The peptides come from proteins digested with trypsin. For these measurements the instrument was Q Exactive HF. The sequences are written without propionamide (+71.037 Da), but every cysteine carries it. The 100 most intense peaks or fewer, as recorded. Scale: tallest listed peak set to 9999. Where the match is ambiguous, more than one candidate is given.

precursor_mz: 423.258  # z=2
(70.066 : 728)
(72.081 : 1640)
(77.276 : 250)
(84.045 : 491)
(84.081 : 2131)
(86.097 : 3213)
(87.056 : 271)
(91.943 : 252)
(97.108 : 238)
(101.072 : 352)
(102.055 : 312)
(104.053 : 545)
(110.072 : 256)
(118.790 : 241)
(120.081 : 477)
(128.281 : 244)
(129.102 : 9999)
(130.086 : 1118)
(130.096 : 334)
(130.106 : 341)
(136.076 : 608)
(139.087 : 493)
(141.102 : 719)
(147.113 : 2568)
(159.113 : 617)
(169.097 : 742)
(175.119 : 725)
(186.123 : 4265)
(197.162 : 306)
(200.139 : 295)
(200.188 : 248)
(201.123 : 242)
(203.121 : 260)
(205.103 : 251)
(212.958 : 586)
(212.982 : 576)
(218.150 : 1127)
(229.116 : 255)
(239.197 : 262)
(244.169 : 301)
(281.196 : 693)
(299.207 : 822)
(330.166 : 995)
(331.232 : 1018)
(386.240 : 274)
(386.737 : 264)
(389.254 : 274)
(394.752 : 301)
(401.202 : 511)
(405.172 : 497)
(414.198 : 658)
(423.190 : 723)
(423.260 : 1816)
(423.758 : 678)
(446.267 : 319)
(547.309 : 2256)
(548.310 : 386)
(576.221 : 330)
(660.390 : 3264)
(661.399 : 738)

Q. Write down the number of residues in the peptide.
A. 8 residues.

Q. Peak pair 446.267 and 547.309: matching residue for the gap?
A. The step is 101.042; threonine (T) has residue mass 101.048 and matches it.

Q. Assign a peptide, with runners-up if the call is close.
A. GKITDLAK
Assignment confidence: very high, 99%

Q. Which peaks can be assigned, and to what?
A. 84.081 imm. K-NH3, 86.097 imm. L/I, 129.102 y1-H2O, 130.086 y1-NH3, 130.106 y1-H2O isotope, 147.113 y1, 169.097 b2-NH3, 186.123 b2, 200.139 y2-H2O, 201.123 y2-NH3, 218.150 y2, 281.196 b3-H2O, 299.207 b3, 330.166 int ITD, 331.232 y3, 386.240 y7-NH3++, 394.752 y7++, 401.202 int TDLA, 423.260 precursor++, 423.758 precursor++ isotope, 446.267 y4, 547.309 y5, 548.310 y5 isotope, 660.390 y6, 661.399 y6 isotope

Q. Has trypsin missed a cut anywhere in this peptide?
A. missed=1; after K2.

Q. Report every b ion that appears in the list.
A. b2 and b3.

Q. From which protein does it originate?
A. Glutamine amidotransferase class 1 domain containing 3 (GATD3, F6Q0E0), residues 293 to 300; it is shared, with other genes numbering 1.

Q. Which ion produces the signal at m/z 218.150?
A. m/z 218.150 is identified as y2, representing the last 2 residues (AK), charge 1+.